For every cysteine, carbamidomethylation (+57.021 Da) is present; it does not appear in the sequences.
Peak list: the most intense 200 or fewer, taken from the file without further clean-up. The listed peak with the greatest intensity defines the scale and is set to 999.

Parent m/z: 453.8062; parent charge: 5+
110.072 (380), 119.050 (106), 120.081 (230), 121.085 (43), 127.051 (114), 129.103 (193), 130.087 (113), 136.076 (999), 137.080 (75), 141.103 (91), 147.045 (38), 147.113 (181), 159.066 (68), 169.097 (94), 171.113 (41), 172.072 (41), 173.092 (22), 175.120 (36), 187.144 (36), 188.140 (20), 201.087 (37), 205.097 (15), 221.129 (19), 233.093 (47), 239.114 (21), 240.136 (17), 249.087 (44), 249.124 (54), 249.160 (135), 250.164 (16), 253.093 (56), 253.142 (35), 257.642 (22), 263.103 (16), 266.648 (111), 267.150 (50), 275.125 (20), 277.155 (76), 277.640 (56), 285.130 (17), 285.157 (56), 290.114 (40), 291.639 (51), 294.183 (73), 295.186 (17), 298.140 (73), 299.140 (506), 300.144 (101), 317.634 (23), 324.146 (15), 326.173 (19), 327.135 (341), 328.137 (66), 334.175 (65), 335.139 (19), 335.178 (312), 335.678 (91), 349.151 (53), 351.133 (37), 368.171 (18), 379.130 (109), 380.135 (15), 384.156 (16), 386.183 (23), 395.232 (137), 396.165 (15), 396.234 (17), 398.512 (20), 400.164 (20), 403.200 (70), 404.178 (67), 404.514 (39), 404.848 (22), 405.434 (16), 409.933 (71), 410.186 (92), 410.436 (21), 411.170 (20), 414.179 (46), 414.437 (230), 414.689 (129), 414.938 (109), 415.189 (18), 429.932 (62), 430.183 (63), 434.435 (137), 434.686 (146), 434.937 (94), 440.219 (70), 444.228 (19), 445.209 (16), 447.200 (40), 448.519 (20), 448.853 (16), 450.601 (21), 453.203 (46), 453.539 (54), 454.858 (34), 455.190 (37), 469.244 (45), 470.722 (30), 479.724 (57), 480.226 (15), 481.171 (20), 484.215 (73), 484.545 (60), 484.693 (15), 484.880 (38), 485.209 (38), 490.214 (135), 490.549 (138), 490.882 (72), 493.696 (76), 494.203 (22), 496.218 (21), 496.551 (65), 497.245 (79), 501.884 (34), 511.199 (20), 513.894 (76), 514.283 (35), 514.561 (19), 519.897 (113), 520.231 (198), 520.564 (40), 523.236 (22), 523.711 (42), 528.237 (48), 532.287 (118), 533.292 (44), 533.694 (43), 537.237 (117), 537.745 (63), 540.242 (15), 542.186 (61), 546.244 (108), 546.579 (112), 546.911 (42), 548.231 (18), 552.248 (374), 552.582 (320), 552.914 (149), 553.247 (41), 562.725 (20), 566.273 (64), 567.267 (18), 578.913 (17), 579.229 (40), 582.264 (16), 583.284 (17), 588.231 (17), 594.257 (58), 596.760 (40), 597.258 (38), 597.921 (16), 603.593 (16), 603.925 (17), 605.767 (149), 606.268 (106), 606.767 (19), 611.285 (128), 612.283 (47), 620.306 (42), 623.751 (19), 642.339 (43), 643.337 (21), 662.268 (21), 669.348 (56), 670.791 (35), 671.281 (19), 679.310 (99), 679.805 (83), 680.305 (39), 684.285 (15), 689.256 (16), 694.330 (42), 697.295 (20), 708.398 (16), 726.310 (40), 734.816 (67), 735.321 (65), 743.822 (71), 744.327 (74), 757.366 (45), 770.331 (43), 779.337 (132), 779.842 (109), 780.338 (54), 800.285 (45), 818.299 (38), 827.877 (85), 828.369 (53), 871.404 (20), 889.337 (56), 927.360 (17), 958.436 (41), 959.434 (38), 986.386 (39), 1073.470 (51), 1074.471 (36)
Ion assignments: 110.072 is imm(H), 120.081 is imm(F), 121.085 is imm(F) 13C, 129.103 is y(1)-H2O, 130.087 is y(1)-NH3, 136.076 is imm(Y), 137.080 is imm(Y) 13C, 141.103 is internal-PA-CO, 147.113 is y(1), 169.097 is internal-PA, 171.113 is internal-LG, 172.072 is internal-GN, 173.092 is internal-AE-CO, 201.087 is internal-AE, 221.129 is internal-TF-CO, 239.114 is internal-HT, 249.124 is internal-TF, 253.093 is internal-HD, 257.642 is y(4)-H2O++, 266.648 is y(4)++, 267.150 is y(4)++ 13C, 275.125 is internal-HH, 277.155 is y(2)-NH3, 285.157 is internal-LGN, 294.183 is y(2), 295.186 is y(2) 13C, 298.140 is internal-PAE, 299.140 is a(2), 300.144 is a(2) 13C, 326.173 is y(5)-H2O++, 327.135 is b(2), 328.137 is b(2) 13C, 334.175 is internal-YLG, 335.178 is y(5)++, 335.678 is y(5)++ 13C, 368.171 is internal-HTF-H2O, 386.183 is internal-HTF, 395.232 is y(3), 396.165 is internal-EFH-H2O, 396.234 is y(3) 13C, 400.164 is internal-FHD, 404.178 is y(10)+++, 404.514 is y(10)+++ 13C, 404.848 is y(10)+++ 13C2, 414.179 is internal-EFH, 440.219 is b(3), 445.209 is internal-PAEF, 469.244 is a(4), 470.722 is y(8)-H2O++, 479.724 is y(8)++, 480.226 is y(8)++ 13C, 496.218 is y(12)+++, 497.245 is b(4), 514.283 is y(4)-H2O, 519.897 is y(13)+++, 520.231 is y(13)+++ 13C, 520.564 is y(13)+++ 13C2, 528.237 is y(9)-H2O++, 532.287 is y(4), 533.292 is y(4) 13C, 537.237 is y(9)++, 552.248 is y(14)+++, 552.582 is y(14)+++ 13C, 552.914 is y(14)+++ 13C2, 553.247 is y(14)+++ 13C3, 594.257 is b(5)-NH3, 596.760 is y(10)-H2O++, 597.258 is y(10)-H2O++ 13C, 605.767 is y(10)++, 606.268 is y(10)++ 13C, 606.767 is y(10)++ 13C2, 611.285 is b(5), 612.283 is b(5) 13C, 669.348 is y(5), 670.791 is y(11)-NH3++, 679.310 is y(11)++, 679.805 is y(11)++ 13C, 680.305 is y(11)++ 13C2, 697.295 is internal-PAEFHD, 734.816 is y(12)-H2O++, 735.321 is y(12)-H2O++ 13C, 743.822 is y(12)++, 744.327 is y(12)++ 13C, 770.331 is y(13)-H2O++, 779.337 is y(13)++, 779.842 is y(13)++ 13C, 780.338 is y(13)++ 13C2, 827.877 is y(14)++, 871.404 is y(7), 958.436 is y(8), 959.434 is y(8) 13C, 1073.470 is y(9), 1074.471 is y(9) 13C
Suggested sequence: YYLGNPAEFHDSSDHHTFK [almost certain]
Modified residues: none
Calculated monoisotopic mass: 2263.9923 Da
Precursor mass error: +1.0 ppm
Share of listed intensity explained: 64%
From protein: Reticulocalbin-1 (RCN1, Q15293)
Measured neutral mass: 2263.995 Da

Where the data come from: Sample origin: Homo sapiens. Fragmentation technique: HCD.